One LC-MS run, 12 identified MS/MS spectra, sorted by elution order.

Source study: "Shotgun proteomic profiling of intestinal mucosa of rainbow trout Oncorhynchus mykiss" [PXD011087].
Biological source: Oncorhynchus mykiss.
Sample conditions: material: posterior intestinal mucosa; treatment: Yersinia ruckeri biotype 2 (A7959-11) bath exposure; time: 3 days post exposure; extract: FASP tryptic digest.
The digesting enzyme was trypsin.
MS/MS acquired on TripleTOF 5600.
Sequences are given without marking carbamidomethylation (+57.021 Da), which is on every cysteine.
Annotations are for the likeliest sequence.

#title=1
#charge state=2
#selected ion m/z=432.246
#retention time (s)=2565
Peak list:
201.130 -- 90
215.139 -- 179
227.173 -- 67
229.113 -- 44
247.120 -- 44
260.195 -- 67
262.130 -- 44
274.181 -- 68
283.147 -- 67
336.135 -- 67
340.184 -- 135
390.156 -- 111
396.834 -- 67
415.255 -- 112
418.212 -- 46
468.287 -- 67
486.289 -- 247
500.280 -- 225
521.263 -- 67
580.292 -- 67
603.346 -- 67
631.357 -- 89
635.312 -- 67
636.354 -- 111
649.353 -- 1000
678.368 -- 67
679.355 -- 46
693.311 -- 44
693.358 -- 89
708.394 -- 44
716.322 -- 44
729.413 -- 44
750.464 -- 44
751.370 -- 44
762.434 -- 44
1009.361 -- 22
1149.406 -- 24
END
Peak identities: [(215.139, "b2"), (260.195, "y2"), (340.184, "int(PEL)"), (486.289, "y4"), (649.353, "y5"), (762.434, "y6")]
Call: TLYPELK
Match probability: 95%
Competing matches: n/a
Mods: none | Order not fixed by the main ion series: P4-E5, L6-K7

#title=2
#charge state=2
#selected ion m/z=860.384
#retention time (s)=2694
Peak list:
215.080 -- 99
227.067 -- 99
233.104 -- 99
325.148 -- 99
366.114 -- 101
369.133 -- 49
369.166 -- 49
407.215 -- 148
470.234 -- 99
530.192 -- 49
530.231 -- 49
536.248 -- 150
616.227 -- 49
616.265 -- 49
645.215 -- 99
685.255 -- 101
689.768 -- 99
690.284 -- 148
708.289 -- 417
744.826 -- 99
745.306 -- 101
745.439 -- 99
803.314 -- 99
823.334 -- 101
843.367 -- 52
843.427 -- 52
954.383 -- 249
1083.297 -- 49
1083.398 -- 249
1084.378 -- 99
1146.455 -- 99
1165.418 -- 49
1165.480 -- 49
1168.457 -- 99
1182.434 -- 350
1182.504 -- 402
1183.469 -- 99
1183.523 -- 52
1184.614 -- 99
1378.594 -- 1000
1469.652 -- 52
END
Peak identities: [(325.148, "b3-NH3"), (407.215, "y3"), (536.248, "y4"), (690.284, "y6-H2O"), (708.289, "y6"), (744.826, "y13-H2O++"), (745.306, "y13-NH3++"), (823.334, "y7"), (954.383, "y8"), (1083.398, "y9"), (1378.594, "y12")]
Call: VNQPVVEMDGDEMTR
Match probability: 99%
Competing matches: n/a
Mods: none | Order not fixed by the main ion series: V1-Q3, P4-V6, G10-D11, M13-R15

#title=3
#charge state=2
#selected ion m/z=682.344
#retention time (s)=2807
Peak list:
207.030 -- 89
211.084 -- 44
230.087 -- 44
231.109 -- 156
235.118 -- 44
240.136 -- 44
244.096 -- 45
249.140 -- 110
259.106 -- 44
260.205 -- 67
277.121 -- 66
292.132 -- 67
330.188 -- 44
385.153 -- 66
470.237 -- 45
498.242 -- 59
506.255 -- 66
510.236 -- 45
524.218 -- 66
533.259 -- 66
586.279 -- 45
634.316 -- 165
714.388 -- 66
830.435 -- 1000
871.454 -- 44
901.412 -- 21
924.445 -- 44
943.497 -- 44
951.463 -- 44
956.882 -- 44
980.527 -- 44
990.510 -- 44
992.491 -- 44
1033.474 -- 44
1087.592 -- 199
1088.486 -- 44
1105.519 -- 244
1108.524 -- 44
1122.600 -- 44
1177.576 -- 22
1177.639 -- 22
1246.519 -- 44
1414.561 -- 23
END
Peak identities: [(259.106, "b2-H2O"), (277.121, "b2"), (533.259, "y4"), (634.316, "y5"), (830.435, "y7"), (1087.592, "y10")]
Call: EFGSLPVTTEQR
Match probability: 90%
Competing matches: n/a
Mods: none | Order not fixed by the main ion series: E1-F2, G3-L5, P6-V7, T9-R12

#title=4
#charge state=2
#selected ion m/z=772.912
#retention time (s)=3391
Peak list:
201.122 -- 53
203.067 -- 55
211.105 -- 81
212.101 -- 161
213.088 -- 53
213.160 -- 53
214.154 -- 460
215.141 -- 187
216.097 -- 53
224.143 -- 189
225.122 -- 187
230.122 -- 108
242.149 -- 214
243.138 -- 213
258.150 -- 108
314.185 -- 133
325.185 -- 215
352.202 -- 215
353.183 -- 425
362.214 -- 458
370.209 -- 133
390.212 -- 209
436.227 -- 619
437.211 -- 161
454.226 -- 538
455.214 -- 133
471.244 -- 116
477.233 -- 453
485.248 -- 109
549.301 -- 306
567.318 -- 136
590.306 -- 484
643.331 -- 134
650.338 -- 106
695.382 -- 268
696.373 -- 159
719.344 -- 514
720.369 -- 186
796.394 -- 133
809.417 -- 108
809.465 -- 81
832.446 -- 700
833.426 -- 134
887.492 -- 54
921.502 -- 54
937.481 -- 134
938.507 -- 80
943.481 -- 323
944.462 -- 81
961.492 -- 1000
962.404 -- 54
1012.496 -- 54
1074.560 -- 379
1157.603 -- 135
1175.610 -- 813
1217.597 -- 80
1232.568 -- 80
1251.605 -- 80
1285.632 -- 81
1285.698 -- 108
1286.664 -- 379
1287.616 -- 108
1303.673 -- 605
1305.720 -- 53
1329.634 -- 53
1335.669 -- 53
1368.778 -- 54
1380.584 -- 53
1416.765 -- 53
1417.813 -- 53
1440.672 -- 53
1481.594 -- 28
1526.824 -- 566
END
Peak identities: [(203.067, "int(DS)"), (214.154, "a2"), (215.141, "int(TL)"), (216.097, "int(SQ)"), (224.143, "b2-H2O"), (225.122, "b2-NH3"), (242.149, "b2"), (258.150, "y2-NH3"), (352.202, "b3-H2O"), (353.183, "b3-NH3"), (370.209, "b3"), (454.226, "b4-NH3"), (471.244, "int(IELD)"), (477.233, "y4"), (567.318, "b5-NH3"), (590.306, "y5"), (643.331, "y11-H2O++"), (695.382, "b6-H2O"), (719.344, "y6"), (832.446, "y7"), (937.481, "b8-H2O"), (943.481, "y8-H2O"), (944.462, "y8-NH3"), (961.492, "y8"), (1074.560, "y9"), (1157.603, "y10-H2O"), (1175.610, "y10"), (1286.664, "y11-NH3"), (1303.673, "y11"), (1416.765, "y12")]
Call: QLQTLEIELDSQK
Match probability: 99%
Competing matches: n/a
Mods: none | Order not fixed by the main ion series: D10-K13

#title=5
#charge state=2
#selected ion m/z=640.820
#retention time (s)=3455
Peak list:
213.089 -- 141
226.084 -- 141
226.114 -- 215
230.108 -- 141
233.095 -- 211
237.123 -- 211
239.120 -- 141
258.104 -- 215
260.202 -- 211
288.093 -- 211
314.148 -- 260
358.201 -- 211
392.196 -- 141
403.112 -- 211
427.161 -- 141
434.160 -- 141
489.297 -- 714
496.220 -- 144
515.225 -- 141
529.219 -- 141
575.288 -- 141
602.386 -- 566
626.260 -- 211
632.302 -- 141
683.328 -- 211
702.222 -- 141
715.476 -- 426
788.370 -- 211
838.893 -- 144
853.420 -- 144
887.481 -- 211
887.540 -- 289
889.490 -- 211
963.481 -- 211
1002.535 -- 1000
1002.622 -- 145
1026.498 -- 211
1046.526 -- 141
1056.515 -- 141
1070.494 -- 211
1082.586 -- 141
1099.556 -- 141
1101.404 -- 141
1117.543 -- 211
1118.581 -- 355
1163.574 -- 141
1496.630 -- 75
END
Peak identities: [(260.202, "y2"), (489.297, "y4"), (602.386, "y5"), (632.302, "precursor-NH3++"), (715.476, "y6"), (1002.535, "y9"), (1099.556, "y10-H2O")]
Call: YDDGDLLTQLK
Match probability: 98%
Competing matches: n/a
Mods: none | Order not fixed by the main ion series: Y1-D2, D3-D5, T8-Q9, L10-K11

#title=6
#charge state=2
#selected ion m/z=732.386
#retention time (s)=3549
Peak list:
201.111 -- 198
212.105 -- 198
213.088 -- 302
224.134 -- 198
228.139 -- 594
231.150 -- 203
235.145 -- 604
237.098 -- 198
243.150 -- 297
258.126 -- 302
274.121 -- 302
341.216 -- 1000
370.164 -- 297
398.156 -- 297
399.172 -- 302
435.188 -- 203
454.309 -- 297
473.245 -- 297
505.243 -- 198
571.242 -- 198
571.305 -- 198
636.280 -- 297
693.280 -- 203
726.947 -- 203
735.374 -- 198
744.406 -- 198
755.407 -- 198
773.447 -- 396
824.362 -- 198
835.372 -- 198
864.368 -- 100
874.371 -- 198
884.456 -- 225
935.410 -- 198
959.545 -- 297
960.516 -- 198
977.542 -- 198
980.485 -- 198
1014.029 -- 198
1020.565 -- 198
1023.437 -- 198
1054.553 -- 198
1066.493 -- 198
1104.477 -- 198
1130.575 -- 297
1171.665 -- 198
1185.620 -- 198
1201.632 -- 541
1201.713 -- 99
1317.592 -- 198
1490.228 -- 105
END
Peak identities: [(235.145, "a2"), (505.243, "b5"), (773.447, "y8"), (959.545, "y9"), (1130.575, "y11"), (1201.632, "y12")]
Call: YVAGNWVQAAGSLK
Match probability: 90%
Competing matches: n/a
Mods: none | Order not fixed by the main ion series: Y1-V2, G4-N5, V7-K14

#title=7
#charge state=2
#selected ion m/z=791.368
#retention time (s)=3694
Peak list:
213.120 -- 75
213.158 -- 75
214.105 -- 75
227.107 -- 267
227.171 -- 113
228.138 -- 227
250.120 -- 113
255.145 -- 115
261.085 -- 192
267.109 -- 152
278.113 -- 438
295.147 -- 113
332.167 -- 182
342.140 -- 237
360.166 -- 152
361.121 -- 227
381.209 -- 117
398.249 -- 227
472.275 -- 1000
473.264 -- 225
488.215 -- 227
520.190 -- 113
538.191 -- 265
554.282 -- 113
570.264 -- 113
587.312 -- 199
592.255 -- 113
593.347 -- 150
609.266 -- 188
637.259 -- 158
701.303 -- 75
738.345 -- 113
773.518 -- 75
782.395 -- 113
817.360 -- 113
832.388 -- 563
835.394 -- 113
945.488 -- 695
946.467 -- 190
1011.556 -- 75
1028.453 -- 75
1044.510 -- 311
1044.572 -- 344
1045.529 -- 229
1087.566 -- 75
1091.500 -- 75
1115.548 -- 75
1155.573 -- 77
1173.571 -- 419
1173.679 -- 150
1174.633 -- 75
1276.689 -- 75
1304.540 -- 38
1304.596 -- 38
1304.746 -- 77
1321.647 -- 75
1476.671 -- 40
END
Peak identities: [(250.120, "a3"), (278.113, "b3"), (472.275, "y4"), (520.190, "b5-H2O"), (538.191, "b5"), (587.312, "y5"), (609.266, "a6"), (637.259, "b6"), (832.388, "y7"), (945.488, "y8"), (1155.573, "y10-H2O"), (1173.571, "y10")]
Call: GGYMEVINMDPEVK
Match probability: 99%
Competing matches: n/a
Mods: none | Order not fixed by the main ion series: G1-Y3, N8-M9, P11-K14

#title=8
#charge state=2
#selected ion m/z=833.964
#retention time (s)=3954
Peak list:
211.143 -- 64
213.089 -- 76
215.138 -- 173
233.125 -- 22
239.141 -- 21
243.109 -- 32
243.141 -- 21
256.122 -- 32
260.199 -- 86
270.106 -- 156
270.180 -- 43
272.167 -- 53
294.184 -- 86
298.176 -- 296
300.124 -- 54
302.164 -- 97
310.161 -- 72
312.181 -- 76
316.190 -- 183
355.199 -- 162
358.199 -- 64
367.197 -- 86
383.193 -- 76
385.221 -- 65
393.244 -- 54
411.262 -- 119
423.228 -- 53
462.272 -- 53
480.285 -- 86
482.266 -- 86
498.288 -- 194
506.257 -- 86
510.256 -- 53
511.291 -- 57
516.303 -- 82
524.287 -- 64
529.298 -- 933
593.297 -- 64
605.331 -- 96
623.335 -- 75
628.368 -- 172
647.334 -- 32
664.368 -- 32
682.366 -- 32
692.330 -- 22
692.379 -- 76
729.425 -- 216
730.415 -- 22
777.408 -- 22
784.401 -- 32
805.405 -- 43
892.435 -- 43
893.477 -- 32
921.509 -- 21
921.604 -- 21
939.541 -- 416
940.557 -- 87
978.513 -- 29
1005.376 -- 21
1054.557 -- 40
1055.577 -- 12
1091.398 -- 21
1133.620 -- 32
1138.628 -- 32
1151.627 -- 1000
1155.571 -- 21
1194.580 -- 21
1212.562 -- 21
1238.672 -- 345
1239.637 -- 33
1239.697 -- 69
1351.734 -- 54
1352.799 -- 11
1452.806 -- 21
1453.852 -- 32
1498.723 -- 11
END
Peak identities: [(211.143, "int(PI)"), (215.138, "b2"), (260.199, "y2"), (270.106, "int(PGD)"), (298.176, "b3-H2O"), (316.190, "b3"), (355.199, "int(TVPG)"), (358.199, "y3-NH3"), (383.193, "int(PGDL)"), (411.262, "b4-H2O"), (498.288, "b5-H2O"), (511.291, "y5-H2O"), (516.303, "b5"), (529.298, "y5"), (623.335, "int(PDPITV)"), (628.368, "y6"), (729.425, "y7"), (939.541, "y9"), (1133.620, "y11-H2O"), (1138.628, "b11"), (1151.627, "y11"), (1238.672, "y12"), (1351.734, "y13"), (1452.806, "y14")]
Call: TLTLSPDPITVPGDLK
Match probability: 99%
Competing matches: n/a
Mods: none | Order not fixed by the main ion series: T1-L2, P6-D7, P8-I9, P12-D14, L15-K16

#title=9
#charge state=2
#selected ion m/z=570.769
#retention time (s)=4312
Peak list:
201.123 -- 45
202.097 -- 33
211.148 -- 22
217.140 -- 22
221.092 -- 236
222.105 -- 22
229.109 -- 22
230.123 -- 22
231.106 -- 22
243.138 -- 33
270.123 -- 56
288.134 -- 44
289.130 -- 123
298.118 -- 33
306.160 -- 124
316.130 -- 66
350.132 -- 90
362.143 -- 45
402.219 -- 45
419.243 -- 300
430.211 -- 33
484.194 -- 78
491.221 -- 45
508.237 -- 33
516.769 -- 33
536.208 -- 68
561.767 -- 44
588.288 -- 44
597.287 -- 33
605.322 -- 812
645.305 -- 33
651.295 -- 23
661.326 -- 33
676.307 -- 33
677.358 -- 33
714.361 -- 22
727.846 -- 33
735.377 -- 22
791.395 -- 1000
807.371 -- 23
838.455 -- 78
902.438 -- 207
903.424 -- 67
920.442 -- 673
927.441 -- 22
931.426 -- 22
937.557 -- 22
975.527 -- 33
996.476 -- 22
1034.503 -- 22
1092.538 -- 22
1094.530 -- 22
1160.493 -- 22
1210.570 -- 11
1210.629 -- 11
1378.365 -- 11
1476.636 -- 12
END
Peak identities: [(221.092, "b2"), (288.134, "int(EW-CO)"), (289.130, "y2-NH3"), (298.118, "int(EW-H2O)"), (306.160, "y2"), (316.130, "int(EW)"), (350.132, "b3"), (402.219, "y3-NH3"), (419.243, "y3"), (536.208, "b4"), (561.767, "precursor-H2O++"), (588.288, "y4-NH3"), (605.322, "y4"), (791.395, "y5"), (902.438, "y6-H2O"), (903.424, "y6-NH3"), (920.442, "y6")]
Call: GYEWWLMR
Match probability: 99%
Competing matches: n/a
Mods: none | Order not fixed by the main ion series: G1-Y2, M7-R8

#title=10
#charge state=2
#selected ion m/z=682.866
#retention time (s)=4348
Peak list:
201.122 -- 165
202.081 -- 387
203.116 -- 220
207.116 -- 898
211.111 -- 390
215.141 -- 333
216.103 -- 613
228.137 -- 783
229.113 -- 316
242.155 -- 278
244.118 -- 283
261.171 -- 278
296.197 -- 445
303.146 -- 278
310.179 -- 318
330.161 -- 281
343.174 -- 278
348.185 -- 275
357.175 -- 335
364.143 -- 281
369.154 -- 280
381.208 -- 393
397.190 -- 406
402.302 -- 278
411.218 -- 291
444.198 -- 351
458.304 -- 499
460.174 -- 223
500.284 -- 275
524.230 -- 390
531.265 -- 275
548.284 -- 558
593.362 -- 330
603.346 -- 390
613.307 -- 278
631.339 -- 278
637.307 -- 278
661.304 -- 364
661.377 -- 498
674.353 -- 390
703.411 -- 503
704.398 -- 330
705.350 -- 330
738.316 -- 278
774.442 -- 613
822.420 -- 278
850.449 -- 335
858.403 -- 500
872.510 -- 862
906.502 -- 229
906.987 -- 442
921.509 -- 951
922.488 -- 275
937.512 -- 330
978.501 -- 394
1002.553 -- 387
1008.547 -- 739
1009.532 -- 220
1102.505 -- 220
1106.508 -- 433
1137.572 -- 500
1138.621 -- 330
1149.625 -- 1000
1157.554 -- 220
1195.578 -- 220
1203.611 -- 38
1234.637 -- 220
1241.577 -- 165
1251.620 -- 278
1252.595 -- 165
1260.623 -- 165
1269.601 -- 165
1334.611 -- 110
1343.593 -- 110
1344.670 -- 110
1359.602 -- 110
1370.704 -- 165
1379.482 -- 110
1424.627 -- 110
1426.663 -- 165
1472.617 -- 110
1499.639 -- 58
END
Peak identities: [(211.111, "b2-NH3"), (228.137, "b2"), (357.175, "b3"), (444.198, "b4"), (531.265, "y4-NH3"), (548.284, "y4"), (661.377, "y5"), (674.353, "precursor-NH3++"), (774.442, "y6"), (921.509, "y7"), (1008.547, "y8"), (1137.572, "y9"), (1251.620, "y10")]
Call: LNESFLLNWTK
Match probability: 99%
Competing matches: n/a
Mods: none | Order not fixed by the main ion series: N8-K11

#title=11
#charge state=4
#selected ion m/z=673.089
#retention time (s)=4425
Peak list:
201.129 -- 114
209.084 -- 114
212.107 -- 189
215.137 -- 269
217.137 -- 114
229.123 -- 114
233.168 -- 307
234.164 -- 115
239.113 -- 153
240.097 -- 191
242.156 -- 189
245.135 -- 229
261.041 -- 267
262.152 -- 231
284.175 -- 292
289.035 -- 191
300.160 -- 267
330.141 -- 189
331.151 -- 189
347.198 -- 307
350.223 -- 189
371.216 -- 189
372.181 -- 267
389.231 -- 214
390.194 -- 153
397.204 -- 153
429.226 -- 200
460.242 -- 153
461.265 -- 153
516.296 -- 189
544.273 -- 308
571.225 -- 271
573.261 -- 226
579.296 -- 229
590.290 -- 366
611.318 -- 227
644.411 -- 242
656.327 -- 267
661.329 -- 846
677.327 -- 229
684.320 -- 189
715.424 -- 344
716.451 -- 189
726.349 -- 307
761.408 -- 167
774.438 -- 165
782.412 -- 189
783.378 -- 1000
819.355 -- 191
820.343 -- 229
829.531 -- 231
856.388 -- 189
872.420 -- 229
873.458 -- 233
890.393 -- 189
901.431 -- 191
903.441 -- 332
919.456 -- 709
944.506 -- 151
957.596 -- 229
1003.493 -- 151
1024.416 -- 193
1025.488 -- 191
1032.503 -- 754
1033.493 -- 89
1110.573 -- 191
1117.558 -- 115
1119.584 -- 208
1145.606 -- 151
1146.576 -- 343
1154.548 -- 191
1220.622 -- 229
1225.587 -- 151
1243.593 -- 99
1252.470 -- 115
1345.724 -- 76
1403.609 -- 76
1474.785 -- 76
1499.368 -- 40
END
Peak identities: [(350.223, "b3"), (460.242, "y8++"), (579.296, "b5"), (661.329, "b12-NH3++"), (726.349, "b6"), (782.412, "y7"), (783.378, "b7"), (919.456, "y8"), (1025.488, "b9"), (1119.584, "y10"), (1154.548, "b10"), (1220.622, "y11"), (1225.587, "b11")]
Call: VIHDNFGIEEALMTTVHAYTATQK
Match probability: 90%
Competing matches: n/a
Mods: none | Order not fixed by the main ion series: V1-H3, D4-N5, I8-E9, L12-M13, T15-V16, A18-K24

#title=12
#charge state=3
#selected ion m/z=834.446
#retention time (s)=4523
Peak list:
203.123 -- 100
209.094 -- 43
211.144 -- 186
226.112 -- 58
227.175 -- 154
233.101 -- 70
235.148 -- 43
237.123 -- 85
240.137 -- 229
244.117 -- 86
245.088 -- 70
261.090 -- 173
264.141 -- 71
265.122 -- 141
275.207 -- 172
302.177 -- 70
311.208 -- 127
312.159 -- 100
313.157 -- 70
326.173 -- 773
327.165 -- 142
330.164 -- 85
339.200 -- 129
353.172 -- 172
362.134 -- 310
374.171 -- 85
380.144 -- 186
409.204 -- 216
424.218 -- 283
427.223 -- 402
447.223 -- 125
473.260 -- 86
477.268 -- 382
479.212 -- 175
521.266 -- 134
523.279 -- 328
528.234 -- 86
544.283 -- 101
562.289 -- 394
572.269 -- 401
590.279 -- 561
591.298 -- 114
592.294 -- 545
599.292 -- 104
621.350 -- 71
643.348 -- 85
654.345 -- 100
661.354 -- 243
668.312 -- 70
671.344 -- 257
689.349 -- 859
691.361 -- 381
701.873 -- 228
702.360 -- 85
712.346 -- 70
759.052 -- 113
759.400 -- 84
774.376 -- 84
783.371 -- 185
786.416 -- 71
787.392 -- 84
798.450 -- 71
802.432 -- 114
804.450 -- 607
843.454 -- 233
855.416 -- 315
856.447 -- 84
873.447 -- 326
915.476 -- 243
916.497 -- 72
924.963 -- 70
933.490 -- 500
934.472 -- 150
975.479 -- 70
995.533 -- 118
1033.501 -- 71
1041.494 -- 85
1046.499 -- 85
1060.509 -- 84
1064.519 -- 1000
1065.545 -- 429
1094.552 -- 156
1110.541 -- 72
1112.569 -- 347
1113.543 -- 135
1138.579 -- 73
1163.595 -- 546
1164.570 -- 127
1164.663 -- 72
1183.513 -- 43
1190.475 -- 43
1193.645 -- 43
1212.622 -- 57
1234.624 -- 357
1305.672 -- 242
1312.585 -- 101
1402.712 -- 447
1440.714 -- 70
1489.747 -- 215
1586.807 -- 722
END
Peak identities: [(227.175, "b2"), (275.207, "y2"), (326.173, "int(PLD)"), (327.165, "int(SPAA)"), (330.164, "int(LDT)"), (339.200, "int(PAAV)"), (362.134, "int(DTY-H2O)"), (380.144, "int(DTY)"), (424.218, "int(PSPAA)"), (447.223, "int(YVPS)"), (477.268, "y4"), (479.212, "int(DTYV)"), (590.279, "int(PLDTY)"), (592.294, "y5"), (689.349, "int(PLDTYV)"), (691.361, "y6"), (701.873, "y13++"), (759.052, "y21+++"), (798.450, "b7-H2O"), (804.450, "y7"), (843.454, "y16++"), (915.476, "y8-H2O"), (924.963, "y17++"), (933.490, "y8"), (975.479, "y18++"), (1046.499, "y9-H2O"), (1064.519, "y9"), (1163.595, "y10"), (1234.624, "y11"), (1305.672, "y12"), (1402.712, "y13"), (1489.747, "y14"), (1586.807, "y15")]
Call: LLPLDTYVPSPAAVMELVDSDKK
Match probability: 99%
Competing matches: n/a
Mods: none | Order not fixed by the main ion series: P3-D5, S20-D21